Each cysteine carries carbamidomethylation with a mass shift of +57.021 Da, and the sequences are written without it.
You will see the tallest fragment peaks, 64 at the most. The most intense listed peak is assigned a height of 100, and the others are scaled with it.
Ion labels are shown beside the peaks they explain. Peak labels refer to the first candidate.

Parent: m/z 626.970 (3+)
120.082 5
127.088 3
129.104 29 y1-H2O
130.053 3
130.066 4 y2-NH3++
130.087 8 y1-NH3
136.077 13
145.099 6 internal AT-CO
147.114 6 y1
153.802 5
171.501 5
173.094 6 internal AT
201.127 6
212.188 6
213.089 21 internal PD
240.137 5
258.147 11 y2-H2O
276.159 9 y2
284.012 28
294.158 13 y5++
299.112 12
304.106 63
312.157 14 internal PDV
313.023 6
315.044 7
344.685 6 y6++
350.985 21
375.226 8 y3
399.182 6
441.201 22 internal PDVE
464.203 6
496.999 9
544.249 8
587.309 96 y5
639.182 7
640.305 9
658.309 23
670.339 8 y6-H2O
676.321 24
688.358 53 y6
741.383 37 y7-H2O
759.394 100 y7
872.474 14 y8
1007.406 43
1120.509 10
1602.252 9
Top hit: [Carbamyl]-KKEETSTCIATPDVEK
Estimated confidence: 90%
Theoretical neutral mass: 1877.9041 Da; From protein: PHD finger protein 20-like protein 1 (PHF20L1, A8MW92); Residues the ladder does not order: K1-C8, P12-D13

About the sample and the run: Taxonomy: Homo sapiens. Fragmentation by HCD.